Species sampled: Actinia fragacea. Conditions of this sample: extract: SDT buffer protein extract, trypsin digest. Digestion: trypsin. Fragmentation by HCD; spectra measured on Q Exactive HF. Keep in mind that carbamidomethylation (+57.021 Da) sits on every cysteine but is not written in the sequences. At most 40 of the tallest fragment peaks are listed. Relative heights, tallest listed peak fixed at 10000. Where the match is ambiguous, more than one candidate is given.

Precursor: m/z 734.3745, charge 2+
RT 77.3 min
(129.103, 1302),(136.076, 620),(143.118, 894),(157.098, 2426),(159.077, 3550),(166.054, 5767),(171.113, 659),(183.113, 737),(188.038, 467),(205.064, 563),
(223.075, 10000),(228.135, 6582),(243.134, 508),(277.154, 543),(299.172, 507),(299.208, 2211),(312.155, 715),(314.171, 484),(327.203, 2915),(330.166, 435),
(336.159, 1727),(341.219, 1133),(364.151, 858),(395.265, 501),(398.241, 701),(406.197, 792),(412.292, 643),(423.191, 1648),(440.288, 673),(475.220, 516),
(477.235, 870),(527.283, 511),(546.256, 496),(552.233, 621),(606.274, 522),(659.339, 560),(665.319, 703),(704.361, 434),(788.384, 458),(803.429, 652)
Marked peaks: -
Likeliest peptide: unknown
Measured neutral mass: 1466.734 Da